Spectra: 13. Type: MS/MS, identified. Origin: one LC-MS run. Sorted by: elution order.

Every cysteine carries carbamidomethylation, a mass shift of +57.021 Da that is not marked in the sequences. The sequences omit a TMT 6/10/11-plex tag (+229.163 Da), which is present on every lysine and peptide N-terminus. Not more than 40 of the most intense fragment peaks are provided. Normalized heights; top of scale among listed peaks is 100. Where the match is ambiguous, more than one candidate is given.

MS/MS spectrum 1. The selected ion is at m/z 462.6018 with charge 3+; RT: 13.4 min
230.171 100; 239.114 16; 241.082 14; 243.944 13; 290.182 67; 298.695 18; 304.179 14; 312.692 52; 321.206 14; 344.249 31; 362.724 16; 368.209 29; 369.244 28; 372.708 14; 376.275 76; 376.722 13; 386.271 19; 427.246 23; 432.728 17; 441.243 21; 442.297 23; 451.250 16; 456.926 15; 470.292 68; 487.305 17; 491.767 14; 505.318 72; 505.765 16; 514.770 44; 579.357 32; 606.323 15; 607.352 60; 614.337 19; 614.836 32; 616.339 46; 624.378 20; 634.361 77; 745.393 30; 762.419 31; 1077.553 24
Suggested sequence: RTHQEEK 99%
PTMs: only the fixed ones | Elemental formula: C53[13C]8H102N16[15N]2O18 | Precursor error: +0.5 ppm | Share of listed intensity explained: 61% | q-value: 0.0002 | Protein: Septin-11 (Septin11, Q8C1B7)
Annotation: y1 376.275, y2 505.318, y3 634.361, y4 762.419, b1 386.271, b3 624.378, b3²⁺ 312.692, b4²⁺ 376.722, b5²⁺ 441.243, b6²⁺ 505.765, y2-H2O 487.305, y4-NH3 745.393, y4-H2O²⁺ 372.708, b2-NH3 470.292, b3-NH3 607.352, b3-NH3²⁺ 304.179, b4-NH3²⁺ 368.209, b5-NH3²⁺ 432.728, precursor-NH3³⁺ 456.926, int(TH) 239.114, tag ion 230.171

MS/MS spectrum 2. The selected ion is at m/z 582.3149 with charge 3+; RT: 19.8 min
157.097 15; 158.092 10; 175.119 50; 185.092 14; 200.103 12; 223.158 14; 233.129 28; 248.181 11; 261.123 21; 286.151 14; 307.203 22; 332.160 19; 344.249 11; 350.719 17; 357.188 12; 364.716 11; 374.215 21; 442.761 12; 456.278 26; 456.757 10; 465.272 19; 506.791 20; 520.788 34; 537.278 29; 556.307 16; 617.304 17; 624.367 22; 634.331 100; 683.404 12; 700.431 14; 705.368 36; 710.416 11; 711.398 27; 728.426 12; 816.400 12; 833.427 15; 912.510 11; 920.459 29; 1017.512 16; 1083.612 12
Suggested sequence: RSPASPSQAPYAQR 99%
PTMs: only the fixed ones | Elemental formula: C72[13C]4H122N23[15N]O23 | Precursor error: +0.5 ppm | Share of listed intensity explained: 82% | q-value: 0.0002 | Protein: Cytoplasmic polyadenylation element-binding protein 3 (Cpeb3, Q7TN99)
Annotation: y1 175.119, y3 374.215, y4 537.278, y5 634.331, y6 705.368, y7 833.427, y8 920.459, y9 1017.512, b5 728.426, b5²⁺ 364.716, b7 912.510, b7²⁺ 456.757, b8²⁺ 520.788, b9²⁺ 556.307, y1-NH3 158.092, y2-NH3 286.151, y3-NH3 357.188, y5-NH3 617.304, y7-NH3 816.400, b2-NH3 456.278, b4-NH3 624.367, b5-H2O 710.416, b5-NH3 711.398, a5 700.431, int(SP-CO) 157.097, int(SP) 185.092, int(QA) 200.103, int(PY-CO) 233.129, int(PY) 261.123, int(APY) 332.160

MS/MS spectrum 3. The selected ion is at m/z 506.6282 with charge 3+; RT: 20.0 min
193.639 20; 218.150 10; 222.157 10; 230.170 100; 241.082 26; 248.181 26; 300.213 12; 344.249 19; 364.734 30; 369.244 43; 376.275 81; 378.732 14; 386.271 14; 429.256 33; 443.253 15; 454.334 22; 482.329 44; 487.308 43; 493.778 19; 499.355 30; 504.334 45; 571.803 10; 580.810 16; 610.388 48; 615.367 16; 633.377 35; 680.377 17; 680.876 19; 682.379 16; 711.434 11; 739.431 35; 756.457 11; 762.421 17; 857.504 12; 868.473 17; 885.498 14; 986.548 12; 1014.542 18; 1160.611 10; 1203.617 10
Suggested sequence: RLQEEEQK 95%
PTMs: only the fixed ones | Elemental formula: C59[13C]8H114N16[15N]2O21 | Precursor error: +0.8 ppm | Share of listed intensity explained: 65% | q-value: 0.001 | Protein: Vang-like protein 2 (Vangl2, Q91ZD4)
Annotation: y1 376.275, y2 504.334, y3 633.377, y4 762.421, b1 386.271, b1²⁺ 193.639, b2 499.355, b4 756.457, b4²⁺ 378.732, b5 885.498, b5²⁺ 443.253, b6 1014.542, b7²⁺ 571.803, y2-NH3 487.308, y3-H2O 615.367, b2-NH3 482.329, b3-NH3 610.388, b4-NH3 739.431, b5-NH3 868.473, a5 857.504, a6 986.548, tag ion 230.170

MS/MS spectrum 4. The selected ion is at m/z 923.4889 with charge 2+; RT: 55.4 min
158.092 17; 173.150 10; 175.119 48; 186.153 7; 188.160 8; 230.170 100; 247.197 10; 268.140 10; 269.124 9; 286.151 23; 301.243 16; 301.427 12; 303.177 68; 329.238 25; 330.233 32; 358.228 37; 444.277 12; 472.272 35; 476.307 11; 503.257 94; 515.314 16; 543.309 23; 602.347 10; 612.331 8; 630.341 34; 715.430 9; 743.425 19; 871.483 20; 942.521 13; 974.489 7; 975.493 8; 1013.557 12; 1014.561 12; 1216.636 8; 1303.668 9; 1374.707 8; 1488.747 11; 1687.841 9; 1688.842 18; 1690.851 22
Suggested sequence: QNASLQAAITDAEQR selected as M+1 90%
PTMs: only the fixed ones | Elemental formula: C73[13C]4H130N23[15N]O28 | Share of listed intensity explained: 76%
Annotation: y1 175.119, y2 303.177, y4 503.257, y9 974.489, b1 358.228, b2 472.272, b3 543.309, b4 630.341, b5 743.425, b6 871.483, b7 942.521, b8 1013.557, y1-NH3 158.092, y2-NH3 286.151, b4-H2O 612.331, a1 330.233, a2 444.277, a3 515.314, a4 602.347, a5 715.430, tag ion 230.170, y9+i 975.493, b8+i 1014.561

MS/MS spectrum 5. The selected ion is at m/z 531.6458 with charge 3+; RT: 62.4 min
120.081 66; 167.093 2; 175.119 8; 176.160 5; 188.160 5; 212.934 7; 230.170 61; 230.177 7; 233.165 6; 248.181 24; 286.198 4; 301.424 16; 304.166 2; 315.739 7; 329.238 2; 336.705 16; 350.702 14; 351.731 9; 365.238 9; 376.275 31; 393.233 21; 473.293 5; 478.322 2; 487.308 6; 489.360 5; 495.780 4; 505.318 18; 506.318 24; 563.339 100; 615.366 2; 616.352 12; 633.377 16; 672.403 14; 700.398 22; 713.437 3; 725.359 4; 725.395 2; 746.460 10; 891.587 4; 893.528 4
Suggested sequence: YLGHFLQEK 99%
PTMs: only the fixed ones | Elemental formula: C70[13C]8H119N15[15N]2O18 | Precursor error: +1.7 ppm | Share of listed intensity explained: 74% | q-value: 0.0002 | Protein: Autophagy-related protein 2 homolog B (Atg2b, Q80XK6)
Annotation: y1 376.275, y2 505.318, y3 633.377, y4 746.460, y5 893.528, b1 393.233, b2 506.318, b3 563.339, b4 700.398, b4²⁺ 350.702, y2-H2O 487.308, y3-H2O 615.366, y3-NH3 616.352, a1 365.238, a2 478.322, a4 672.403, immonium F 120.081, tag ion 230.170

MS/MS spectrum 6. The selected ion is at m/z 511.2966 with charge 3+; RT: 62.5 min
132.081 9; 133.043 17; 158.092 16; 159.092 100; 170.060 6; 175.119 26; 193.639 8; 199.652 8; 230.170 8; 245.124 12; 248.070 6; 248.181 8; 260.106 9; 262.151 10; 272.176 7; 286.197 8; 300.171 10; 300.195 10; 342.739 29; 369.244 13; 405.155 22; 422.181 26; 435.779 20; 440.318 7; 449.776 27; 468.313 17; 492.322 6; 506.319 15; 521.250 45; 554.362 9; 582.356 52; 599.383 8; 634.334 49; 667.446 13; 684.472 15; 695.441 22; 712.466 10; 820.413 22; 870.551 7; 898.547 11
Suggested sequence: RVNLWLVCSR 99%
PTMs: only the fixed ones | Elemental formula: C65[13C]4H115N20[15N]O16S | Precursor error: +1.6 ppm | Share of listed intensity explained: 81% | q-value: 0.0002 | Protein: Unconventional myosin-VI (Myo6, Q64331)
Annotation: y1 175.119, y2 262.151, y3 422.181, y4 521.250, y5 634.334, y6 820.413, b1²⁺ 193.639, b3 599.383, b3²⁺ 300.195, b4 712.466, b5 898.547, b5²⁺ 449.776, b6²⁺ 506.319, y1-NH3 158.092, y2-NH3 245.124, y3-NH3 405.155, b2-NH3 468.313, b3-NH3 582.356, b4-NH3 695.441, a4 684.472, a5 870.551, int(CS) 248.070, int(VC) 260.106, int(LW-CO) 272.176, int(LW) 300.171, immonium C(cam) 133.043, immonium W 159.092, tag ion 230.170

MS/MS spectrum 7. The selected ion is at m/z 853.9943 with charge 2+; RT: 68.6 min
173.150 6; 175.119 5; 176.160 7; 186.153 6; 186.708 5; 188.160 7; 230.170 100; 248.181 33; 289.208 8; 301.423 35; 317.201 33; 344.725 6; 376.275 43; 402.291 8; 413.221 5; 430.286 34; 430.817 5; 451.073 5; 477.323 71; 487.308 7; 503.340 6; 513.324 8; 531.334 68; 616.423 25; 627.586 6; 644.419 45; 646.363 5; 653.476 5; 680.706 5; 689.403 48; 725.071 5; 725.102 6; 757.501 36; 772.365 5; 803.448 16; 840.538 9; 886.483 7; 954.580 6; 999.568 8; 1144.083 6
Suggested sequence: SLTLLM(ox)NPDTK 99%
PTMs: oxidation on M6 | Elemental formula: C69[13C]8H133N15[15N]2O23S | Precursor error: +3.0 ppm | Share of listed intensity explained: 77% | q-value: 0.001 | Protein: Ceruloplasmin (Cp, Q61147)
Annotation: y1 376.275, y2 477.323, y4 689.403, y5 803.448, b1 317.201, b2 430.286, b3 531.334, b4 644.419, b5 757.501, y6-CH4SO 886.483, y7-CH4SO 999.568, b3-H2O 513.324, b6-CH4SO 840.538, b7-CH4SO 954.580, a1 289.208, a2 402.291, a3 503.340, a4 616.423, tag ion 230.170

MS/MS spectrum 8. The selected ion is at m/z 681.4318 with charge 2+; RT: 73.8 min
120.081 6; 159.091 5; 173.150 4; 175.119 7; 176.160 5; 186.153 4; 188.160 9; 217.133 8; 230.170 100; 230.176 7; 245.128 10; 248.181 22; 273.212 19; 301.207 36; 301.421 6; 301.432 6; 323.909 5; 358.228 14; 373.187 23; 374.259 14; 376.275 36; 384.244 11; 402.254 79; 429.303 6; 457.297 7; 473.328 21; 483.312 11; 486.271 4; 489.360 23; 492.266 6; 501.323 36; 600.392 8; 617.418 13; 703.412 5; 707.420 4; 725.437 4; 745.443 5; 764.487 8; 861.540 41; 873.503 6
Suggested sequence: ATVPFQLK 99%
PTMs: only the fixed ones | Elemental formula: C59[13C]8H110N12[15N]2O15 | Precursor error: +0.5 ppm | Share of listed intensity explained: 81% | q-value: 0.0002 | Protein: Protein FAM117B (Fam117b, Q3U3E2)
Annotation: y1 376.275, y2 489.360, y3 617.418, y4 764.487, y5 861.540, b1 301.207, b2 402.254, b3 501.323, b5 745.443, b6 873.503, y3-NH3 600.392, b2-H2O 384.244, b3-H2O 483.312, a1 273.212, a2 374.259, a3 473.328, int(PF-CO) 217.133, int(PF) 245.128, int(PFQ) 373.187, int(PFQL) 486.271, immonium F 120.081, tag ion 230.170

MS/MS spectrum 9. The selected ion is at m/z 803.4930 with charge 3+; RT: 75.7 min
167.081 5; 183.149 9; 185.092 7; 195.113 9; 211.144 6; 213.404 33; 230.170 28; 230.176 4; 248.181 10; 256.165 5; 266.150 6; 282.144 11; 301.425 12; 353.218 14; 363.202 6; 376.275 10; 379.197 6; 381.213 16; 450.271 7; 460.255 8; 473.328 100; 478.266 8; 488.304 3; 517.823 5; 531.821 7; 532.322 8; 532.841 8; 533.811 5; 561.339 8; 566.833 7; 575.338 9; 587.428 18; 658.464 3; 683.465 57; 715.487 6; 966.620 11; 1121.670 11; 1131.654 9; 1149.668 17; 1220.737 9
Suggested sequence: KAGPYSSVPPPSVPLPK 99%
PTMs: only the fixed ones | Elemental formula: C105[13C]12H189N22[15N]3O28 | Precursor error: +5.2 ppm | Share of listed intensity explained: 72% | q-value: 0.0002 | Protein: Nucleolar and coiled-body phosphoprotein 1 (Nolc1, E9Q5C9)
Annotation: y1 376.275, y2 473.328, y4 683.465, y7 966.620, b1 587.428, b2 658.464, b3 715.487, b5²⁺ 488.304, b6²⁺ 531.821, b7 1149.668, b7²⁺ 575.338, b7-H2O 1131.654, a7 1121.670, int(PS-H2O) 167.081, int(PL-CO) 183.149, int(PS) 185.092, int(PP) 195.113, int(PL) 211.144, int(PPS) 282.144, int(PPPS) 379.197, int(SVPP) 381.213, int(PPPSV) 478.266, tag ion 230.170, b6²⁺+i 532.322

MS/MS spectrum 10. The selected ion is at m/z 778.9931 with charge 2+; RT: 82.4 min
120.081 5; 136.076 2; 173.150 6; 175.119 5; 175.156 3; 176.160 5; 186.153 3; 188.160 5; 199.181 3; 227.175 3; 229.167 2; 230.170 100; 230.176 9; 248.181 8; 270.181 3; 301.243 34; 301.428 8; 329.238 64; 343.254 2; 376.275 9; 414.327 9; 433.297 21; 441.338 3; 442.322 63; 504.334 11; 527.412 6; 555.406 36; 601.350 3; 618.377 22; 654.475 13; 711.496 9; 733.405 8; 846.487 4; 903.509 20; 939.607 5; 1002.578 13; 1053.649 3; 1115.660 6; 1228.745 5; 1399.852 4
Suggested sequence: VIIVGLDNAGK 99%
PTMs: only the fixed ones | Elemental formula: C65[13C]8H127N15[15N]2O19 | Precursor error: +0.8 ppm | Share of listed intensity explained: 87% | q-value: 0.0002
Annotation: y1 376.275, y2 433.297, y3 504.334, y4 618.377, y5 733.405, y6 846.487, y7 903.509, y8 1002.578, y9 1115.660, y10 1228.745, b1 329.238, b2 442.322, b3 555.406, b4 654.475, b5 711.496, b7 939.607, b8 1053.649, y4-NH3 601.350, a1 301.243, a2 414.327, a3 527.412, int(II-CO) 199.181, int(II) 227.175, int(IVG) 270.181, tag ion 230.170

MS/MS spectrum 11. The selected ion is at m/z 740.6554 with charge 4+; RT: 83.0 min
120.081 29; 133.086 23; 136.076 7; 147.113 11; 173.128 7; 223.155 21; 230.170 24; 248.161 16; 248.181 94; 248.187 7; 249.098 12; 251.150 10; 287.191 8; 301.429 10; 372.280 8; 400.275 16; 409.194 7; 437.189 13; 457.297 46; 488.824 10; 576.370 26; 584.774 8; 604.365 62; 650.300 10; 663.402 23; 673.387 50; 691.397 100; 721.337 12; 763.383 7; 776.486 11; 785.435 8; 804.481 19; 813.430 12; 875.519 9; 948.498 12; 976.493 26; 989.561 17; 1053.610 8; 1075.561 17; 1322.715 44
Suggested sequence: GLGFSIAGGVGNQHIPGDNSIYVTK 90%
PTMs: only the fixed ones | Elemental formula: C127[13C]8H213N33[15N]2O39 | Precursor error: -1.5 ppm | Share of listed intensity explained: 64% | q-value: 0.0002
Annotation: y7 1053.610, y10 1322.715, b1 287.191, b2 400.275, b3 457.297, b4 604.365, b5 691.397, b6 804.481, b7 875.519, b9 989.561, b5-H2O 673.387, a2 372.280, a4 576.370, a5 663.402, a6 776.486, int(HI-CO) 223.155, int(HI) 251.150, int(GNQH) 437.189, immonium F 120.081, immonium Y 136.076, tag ion 230.170

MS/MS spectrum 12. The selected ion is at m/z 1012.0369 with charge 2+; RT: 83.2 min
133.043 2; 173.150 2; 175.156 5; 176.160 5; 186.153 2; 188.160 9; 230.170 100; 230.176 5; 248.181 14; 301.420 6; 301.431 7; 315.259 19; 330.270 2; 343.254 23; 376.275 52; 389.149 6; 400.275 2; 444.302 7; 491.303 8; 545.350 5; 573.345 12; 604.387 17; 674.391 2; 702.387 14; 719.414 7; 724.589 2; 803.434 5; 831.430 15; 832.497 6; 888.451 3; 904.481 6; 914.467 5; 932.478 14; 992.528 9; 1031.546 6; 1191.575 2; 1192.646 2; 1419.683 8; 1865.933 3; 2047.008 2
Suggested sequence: LTEEETVCLDLDK 99%
PTMs: only the fixed ones | Elemental formula: C81[13C]8H149N17[15N]2O31S | Precursor error: -0.2 ppm | Share of listed intensity explained: 83% | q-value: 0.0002 | Protein: Desmoplakin (Dsp, E9Q557)
Annotation: y1 376.275, y2 491.303, y3 604.387, y4 719.414, y5 832.497, y6 992.528, y8 1192.646, b1 343.254, b2 444.302, b3 573.345, b4 702.387, b5 831.430, b6 932.478, b7 1031.546, b8 1191.575, b10 1419.683, b6-H2O 914.467, a1 315.259, a3 545.350, a4 674.391, a5 803.434, a6 904.481, int(CLD) 389.149, immonium C(cam) 133.043, tag ion 230.170

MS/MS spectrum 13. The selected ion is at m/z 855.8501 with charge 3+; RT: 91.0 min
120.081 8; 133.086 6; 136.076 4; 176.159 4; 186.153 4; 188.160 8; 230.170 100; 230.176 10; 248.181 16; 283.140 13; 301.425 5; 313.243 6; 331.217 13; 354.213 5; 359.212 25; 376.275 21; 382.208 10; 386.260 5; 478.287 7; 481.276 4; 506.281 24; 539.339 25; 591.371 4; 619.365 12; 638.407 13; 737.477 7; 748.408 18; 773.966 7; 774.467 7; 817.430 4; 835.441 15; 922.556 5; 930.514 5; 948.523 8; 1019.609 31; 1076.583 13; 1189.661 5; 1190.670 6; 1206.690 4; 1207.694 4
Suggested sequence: EFIESLQLKPGQVVYK 99%
PTMs: only the fixed ones | Elemental formula: C112[13C]12H200N23[15N]3O31 | Precursor error: +3.8 ppm | Share of listed intensity explained: 85% | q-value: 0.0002 | Protein: Palmitoyltransferase ZDHHC3 (Zdhhc3, Q8R173)
Annotation: y1 376.275, y2 539.339, y3 638.407, y4 737.477, y6 922.556, y7 1019.609, b1 359.212, b2 506.281, b3 619.365, b4 748.408, b5 835.441, b6 948.523, b7 1076.583, b8 1189.661, b9²⁺ 773.966, b5-H2O 817.430, b6-H2O 930.514, a1 331.217, a2 478.287, a3 591.371, int(PGQ) 283.140, int(PGQV) 382.208, int(PGQVV) 481.276, immonium F 120.081, immonium Y 136.076, tag ion 230.170, b9²⁺+i 774.467, b8+i 1190.670

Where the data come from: Sample source (organism): Mus musculus. Insoluble proteome of hippocampus from 12-month-old wild-type and N40K transgenic mice (splicing-related Alzheimer's disease model) was profiled to find protein changes in insoluble fractions. Samples were TMT-multiplexed and fractionated by basic pH reverse-phase chromatography before LC-MS/MS. The sample: run type: fraction series; material: hippocampus; time: 12 months of age; extract: RIPA-insoluble fraction (8 M urea, 2% SDS); tmt mix: wild type and N40K transgenic; fraction: 30. Protease for the digest: trypsin. Acquired on Q Exactive HF with HCD.